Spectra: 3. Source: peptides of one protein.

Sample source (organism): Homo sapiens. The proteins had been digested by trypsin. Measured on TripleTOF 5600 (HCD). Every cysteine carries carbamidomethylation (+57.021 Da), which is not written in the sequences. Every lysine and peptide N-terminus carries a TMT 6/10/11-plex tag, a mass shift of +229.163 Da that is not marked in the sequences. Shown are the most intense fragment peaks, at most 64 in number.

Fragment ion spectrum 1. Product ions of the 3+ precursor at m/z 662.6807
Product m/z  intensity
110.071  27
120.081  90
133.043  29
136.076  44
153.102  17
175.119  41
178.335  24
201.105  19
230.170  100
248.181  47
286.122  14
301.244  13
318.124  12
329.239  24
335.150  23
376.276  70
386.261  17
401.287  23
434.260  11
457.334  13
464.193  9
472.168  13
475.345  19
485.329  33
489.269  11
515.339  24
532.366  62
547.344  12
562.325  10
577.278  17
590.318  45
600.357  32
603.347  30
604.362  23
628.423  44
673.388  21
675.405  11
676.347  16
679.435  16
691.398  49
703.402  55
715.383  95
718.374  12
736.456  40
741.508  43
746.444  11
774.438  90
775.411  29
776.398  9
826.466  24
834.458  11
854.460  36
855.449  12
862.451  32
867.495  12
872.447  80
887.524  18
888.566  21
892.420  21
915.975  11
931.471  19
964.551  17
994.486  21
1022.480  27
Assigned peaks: 120.081 is immonium F | 133.043 is immonium C(cam) | 230.170 is tag ion | 286.122 is int PMG | 301.244 is a1 | 329.239 is b1 | 376.276 is y1 | 386.261 is b2 | 457.334 is a3 | 475.345 is y2 | 485.329 is b3 | 515.339 is y3-NH3 | 532.366 is y3 | 600.357 is b4 | 679.435 is y4 | 715.383 is b5 | 736.456 is y5 | 834.458 is a6 | 862.451 is b6 | 867.495 is y6 | 964.551 is y7 | 994.486 is a7 | 1022.480 is b7
Best match: VGVN[Deamidated]DFCPMGFGVK
Reliability: high
Runners-up: nothing close

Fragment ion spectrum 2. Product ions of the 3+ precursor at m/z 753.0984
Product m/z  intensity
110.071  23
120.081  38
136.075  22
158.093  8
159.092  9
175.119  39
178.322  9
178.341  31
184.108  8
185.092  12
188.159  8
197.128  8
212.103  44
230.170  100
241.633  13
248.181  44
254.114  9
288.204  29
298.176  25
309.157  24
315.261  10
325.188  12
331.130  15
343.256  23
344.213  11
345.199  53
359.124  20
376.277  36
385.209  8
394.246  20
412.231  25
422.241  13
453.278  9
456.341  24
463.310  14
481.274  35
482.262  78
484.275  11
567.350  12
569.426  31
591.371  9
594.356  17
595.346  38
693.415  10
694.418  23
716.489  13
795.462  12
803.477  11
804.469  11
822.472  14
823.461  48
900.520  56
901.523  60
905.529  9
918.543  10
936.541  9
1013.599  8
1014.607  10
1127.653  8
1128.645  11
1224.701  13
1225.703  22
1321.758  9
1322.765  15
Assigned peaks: 110.071 is immonium H | 158.093 is y1-NH3 | 175.119 is y1 | 230.170 is tag ion | 241.633 is b2^2 | 288.204 is y2 | 298.176 is b3^2 | 309.157 is int PPN | 325.188 is int PNL | 345.199 is b1 | 385.209 is int LPSS | 412.231 is b5^2 | 422.241 is int IPPN | 482.262 is b2 | 567.350 is a3 | 595.346 is b3 | 694.418 is b4 | 795.462 is a5 | 803.477 is y7 | 823.461 is b5 | 900.520 is y8 | 901.523 is y8 M+1 | 918.543 is b6-H2O | 936.541 is b6 | 1013.599 is y9 | 1014.607 is y9 M+1 | 1127.653 is y10 | 1224.701 is y11 | 1321.758 is y12
Best match: N[Deamidated]HLVEIPPNLPSSLVELR
Reliability: high
Runners-up: nothing close

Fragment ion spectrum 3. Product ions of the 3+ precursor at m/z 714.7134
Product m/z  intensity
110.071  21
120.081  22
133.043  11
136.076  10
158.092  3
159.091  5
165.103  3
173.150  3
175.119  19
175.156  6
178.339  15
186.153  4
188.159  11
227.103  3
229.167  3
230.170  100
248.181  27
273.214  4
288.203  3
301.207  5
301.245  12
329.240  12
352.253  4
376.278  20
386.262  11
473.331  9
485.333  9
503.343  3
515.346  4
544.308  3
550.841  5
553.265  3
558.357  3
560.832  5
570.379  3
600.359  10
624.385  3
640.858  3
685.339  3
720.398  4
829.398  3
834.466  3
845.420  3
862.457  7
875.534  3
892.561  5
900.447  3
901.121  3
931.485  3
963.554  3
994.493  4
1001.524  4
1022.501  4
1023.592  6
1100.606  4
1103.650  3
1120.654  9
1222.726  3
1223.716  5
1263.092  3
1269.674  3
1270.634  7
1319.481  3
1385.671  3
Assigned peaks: 120.081 is immonium F | 133.043 is immonium C(cam) | 158.092 is y1-NH3 | 175.119 is y1 | 230.170 is tag ion | 301.245 is a1 | 329.240 is b1 | 386.262 is b2 | 485.333 is b3 | 515.346 is y2-NH3 | 560.832 is y8^2 | 600.359 is b4 | 829.398 is y12^2 | 845.420 is b6-NH3 | 862.457 is b6 | 875.534 is y6-NH3 | 892.561 is y6 | 1023.592 is y7 | 1120.654 is y8
Best match: VGVN[Deamidated]DFCPMGFGVKR
Reliability: high
Runners-up: nothing close

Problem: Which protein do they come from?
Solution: Biglycan (BGN, P21810).

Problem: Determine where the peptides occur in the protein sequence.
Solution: NHLVEIPPNLPSSLVELR (148-165), VGVNDFCPMGFGVK (315-328), VGVNDFCPMGFGVKR (315-329).

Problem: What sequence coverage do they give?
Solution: The peptides cover 33 of the 368 residues, i.e. 9%.